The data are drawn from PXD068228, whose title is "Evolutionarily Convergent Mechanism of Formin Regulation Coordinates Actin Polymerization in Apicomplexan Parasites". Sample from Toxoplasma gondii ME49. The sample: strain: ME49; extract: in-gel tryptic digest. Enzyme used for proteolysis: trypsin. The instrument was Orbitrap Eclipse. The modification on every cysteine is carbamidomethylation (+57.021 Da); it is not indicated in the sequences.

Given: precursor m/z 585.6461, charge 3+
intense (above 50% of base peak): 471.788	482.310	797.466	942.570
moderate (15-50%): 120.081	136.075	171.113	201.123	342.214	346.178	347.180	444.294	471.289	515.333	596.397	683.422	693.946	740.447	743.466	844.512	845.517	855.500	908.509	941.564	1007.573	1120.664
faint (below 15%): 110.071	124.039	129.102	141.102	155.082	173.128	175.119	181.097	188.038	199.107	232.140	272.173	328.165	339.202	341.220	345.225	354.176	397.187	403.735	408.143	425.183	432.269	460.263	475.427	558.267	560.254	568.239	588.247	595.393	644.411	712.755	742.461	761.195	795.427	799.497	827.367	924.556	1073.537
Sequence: YGGFYLGSIGGPAAVLGR, near certain
Formula: C82H123N21O22
Calculated mass: 1753.9152 Da
Mass error: +0.7 ppm
Cleavages seen: 10 of 17
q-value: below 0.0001
Source protein: Fumarate hydratase (TGME49_267330, S8EVV6)
Species: Toxoplasma gondii
Residues whose order the peaks leave open: Y1-F4, L6-I9, P12-A13
Fragment assignments:
120.08 immonium F
136.08 immonium Y
175.12 y1
232.14 y2
339.20 internal PAAV
341.22 internal AVLG
342.21 y7²⁺
345.23 y3
397.19 a4
425.18 b4
444.29 y4
515.33 y5
560.25 a5
588.25 b5
683.42 y7
740.45 y8
797.47 y9
827.37 b8-H2O